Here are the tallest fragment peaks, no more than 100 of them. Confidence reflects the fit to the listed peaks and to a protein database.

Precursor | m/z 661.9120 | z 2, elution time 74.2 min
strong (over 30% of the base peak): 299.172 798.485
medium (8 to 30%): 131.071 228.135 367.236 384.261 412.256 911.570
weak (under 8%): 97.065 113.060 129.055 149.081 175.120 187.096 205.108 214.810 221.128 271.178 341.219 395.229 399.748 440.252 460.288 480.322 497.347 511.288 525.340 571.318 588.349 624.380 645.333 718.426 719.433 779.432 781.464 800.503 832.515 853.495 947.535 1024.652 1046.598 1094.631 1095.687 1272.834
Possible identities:
1. LNALIPLQTALR [99%]
Modified residues: none; Molecular formula: C60H107N17O16; Error: +1.0 ppm; Explained intensity: 74%; Source protein: Glideosome-associated connector (PF3D7_1361800, A0A5K1K8J3); Observed mass: 1321.809 Da; Stretches of unproven order: L1-N2, P6-L7, T9-L11
Labelled peaks:
175.120	y1
228.135	b2
271.178	a3
299.172	b3
384.261	a4
395.229	b4-NH3
399.748	y7 2+
412.256	b4
440.252	int. PLQT
460.288	y4
497.347	a5
511.288	int. PLQTA
525.340	b5
571.318	y5-NH3
588.349	y5
781.464	y7-NH3
798.485	y7
911.570	y8
1024.652	y9
1095.687	y10

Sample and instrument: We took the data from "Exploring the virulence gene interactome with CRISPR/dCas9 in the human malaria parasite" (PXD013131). The sample was taken from Plasmodium falciparum 3D7. Conditions of this sample: strain: 3D7. Digestion enzyme: trypsin. The mass spectrometer used was Q Exactive HF-X, with HCD as the fragmentation method.